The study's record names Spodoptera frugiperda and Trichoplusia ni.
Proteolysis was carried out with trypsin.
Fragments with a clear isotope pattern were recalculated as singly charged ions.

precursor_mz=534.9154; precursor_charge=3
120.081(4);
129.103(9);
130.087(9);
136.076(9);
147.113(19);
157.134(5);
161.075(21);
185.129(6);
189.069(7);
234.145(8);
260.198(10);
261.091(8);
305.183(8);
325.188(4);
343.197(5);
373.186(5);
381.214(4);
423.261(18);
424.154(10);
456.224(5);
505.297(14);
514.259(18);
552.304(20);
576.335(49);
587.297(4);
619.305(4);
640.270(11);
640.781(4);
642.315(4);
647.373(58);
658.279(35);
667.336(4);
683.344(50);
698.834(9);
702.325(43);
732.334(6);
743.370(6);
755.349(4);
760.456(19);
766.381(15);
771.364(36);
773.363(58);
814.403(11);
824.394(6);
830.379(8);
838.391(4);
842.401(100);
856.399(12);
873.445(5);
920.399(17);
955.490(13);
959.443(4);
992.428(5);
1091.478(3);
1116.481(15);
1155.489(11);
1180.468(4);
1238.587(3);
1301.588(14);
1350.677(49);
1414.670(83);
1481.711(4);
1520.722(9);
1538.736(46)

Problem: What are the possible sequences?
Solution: GMLREDAM(ox)MEYLK - firm, 99%

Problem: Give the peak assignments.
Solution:
* 129.103 = y1-H2O
* 130.087 = y1-NH3
* 136.076 = Y immonium
* 147.113 = y1
* 161.075 = a2
* 189.069 = b2
* 260.198 = y2
* 423.261 = y3
* 424.154 = int(MEY)
* 514.259 = int(LRED)
* 552.304 = y4
* 587.297 = b5
* 683.344 = y5
* 698.834 = y11-H2O++
* 702.325 = b6
* 755.349 = b7-H2O
* 766.381 = y6-CH4SO
* 773.363 = b7
* 830.379 = y6
* 856.399 = b8-CH4SO
* 920.399 = b8
* 1116.481 = b10-CH4SO
* 1301.588 = y10
* 1350.677 = y11-CH4SO
* 1414.670 = y11
* 1481.711 = y12-CH4SO

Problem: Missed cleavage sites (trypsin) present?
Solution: Total missed: 1 (after R4).

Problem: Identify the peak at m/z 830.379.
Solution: The peak at m/z 830.379 is assigned to y6, which represents the last 6 residues (MMEYLK), charge 1+.

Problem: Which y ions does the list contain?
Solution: y1, y2, y3, y4, y5, y6, y10 and y11.

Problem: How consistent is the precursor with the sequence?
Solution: The calculated m/z equals 534.9157; accordingly, the error equals -0.5 ppm.